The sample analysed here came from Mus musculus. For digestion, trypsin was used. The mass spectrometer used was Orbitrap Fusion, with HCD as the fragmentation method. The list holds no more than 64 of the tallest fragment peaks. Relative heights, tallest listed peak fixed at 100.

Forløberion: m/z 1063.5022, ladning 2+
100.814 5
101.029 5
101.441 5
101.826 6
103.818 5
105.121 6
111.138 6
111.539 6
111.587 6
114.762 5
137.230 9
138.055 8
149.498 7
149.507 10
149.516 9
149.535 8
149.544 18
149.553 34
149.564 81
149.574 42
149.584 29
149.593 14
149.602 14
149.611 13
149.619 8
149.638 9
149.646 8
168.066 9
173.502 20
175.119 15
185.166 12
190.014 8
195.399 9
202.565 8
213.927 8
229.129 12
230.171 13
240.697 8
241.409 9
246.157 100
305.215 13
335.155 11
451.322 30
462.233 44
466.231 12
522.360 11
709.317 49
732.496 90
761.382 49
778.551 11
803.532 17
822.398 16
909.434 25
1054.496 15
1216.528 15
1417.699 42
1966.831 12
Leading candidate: [TMTpro]-C[Carbamidomethyl]Q[Deamidated]DLSVNQDLADTDAR
Certainty: good, 90%
Modified residues: a TMTpro tag on the N-terminus, carbamidomethylation on C1 and deamidation on Q2
Calculated mass: 2124.9918 Da
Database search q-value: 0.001
Protein: Annexin A1 (Anxa1, P10107)
Residues: 189-204
Taxon: Mus musculus
Order not shown by the fragments: C1-D3, V6-D9, L10-D12, T13-D14
Ions assigned:
100.814 5 (?)
101.029 5 (?)
101.441 5 (?)
101.826 6 (?)
103.818 5 (?)
105.121 6 (?)
111.138 6 (?)
111.539 6 (?)
111.587 6 (?)
114.762 5 (?)
137.230 9 (?)
138.055 8 (?)
149.498 7 (?)
149.507 10 (?)
149.516 9 (?)
149.535 8 (?)
149.544 18 (?)
149.553 34 (?)
149.564 81 (?)
149.574 42 (?)
149.584 29 (?)
149.593 14 (?)
149.602 14 (?)
149.611 13 (?)
149.619 8 (?)
149.638 9 (?)
149.646 8 (?)
168.066 9 (?)
173.502 20 (?)
175.119 15 (y1)
185.166 12 (?)
190.014 8 (?)
195.399 9 (?)
202.565 8 (?)
213.927 8 (?)
229.129 12 (y2-NH3)
230.171 13 (?)
240.697 8 (?)
241.409 9 (?)
246.157 100 (y2)
305.215 13 (tag ion)
335.155 11 (?)
451.322 30 (?)
462.233 44 (y4)
466.231 12 (?)
522.360 11 (?)
709.317 49 (b3)
732.496 90 (?)
761.382 49 (y7)
778.551 11 (?)
803.532 17 (?)
822.398 16 (b4)
909.434 25 (b5)
1054.496 15 (precursor-H2O(2+))
1216.528 15 (?)
1417.699 42 (y13)
1966.831 12 (?)